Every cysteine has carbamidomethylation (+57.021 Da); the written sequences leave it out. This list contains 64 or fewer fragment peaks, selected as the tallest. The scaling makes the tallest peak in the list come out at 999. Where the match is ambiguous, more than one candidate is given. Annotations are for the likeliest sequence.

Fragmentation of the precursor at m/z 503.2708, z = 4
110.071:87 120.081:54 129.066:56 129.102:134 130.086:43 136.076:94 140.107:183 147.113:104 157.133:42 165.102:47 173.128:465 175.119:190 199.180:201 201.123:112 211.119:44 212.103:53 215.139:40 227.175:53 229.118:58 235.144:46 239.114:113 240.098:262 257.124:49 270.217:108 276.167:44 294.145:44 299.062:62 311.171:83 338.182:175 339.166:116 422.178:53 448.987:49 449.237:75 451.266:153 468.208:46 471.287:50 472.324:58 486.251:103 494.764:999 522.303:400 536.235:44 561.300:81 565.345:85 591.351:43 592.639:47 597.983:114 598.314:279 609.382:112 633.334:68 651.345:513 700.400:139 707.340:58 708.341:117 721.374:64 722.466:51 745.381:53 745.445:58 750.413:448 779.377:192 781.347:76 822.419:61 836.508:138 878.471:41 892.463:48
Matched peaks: y1 = 175.119, y3 = 472.324, y4 = 609.382, y5 = 722.466, y6 = 836.508, y14+++ = 561.300, b2 = 201.123, b3-H2O = 311.171, a2 = 173.128, imm. H = 110.071
Peptide: TVQGSGHQEHINIHK[+56.0262]LR
Certainty: 40%

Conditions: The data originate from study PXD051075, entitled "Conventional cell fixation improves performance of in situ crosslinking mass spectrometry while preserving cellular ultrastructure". The study's record names Escherichia coli and Homo sapiens. Experimental condition: strain: A549; material: cells; treatment: 4% formaldehyde fixation; dose: 1 mM labeling reagent; time: 30 min labeling; medium: Ham's F-12K with 10% FBS. The digest was prepared with trypsin. The instrument in this experiment was Orbitrap Eclipse; ions were fragmented by HCD.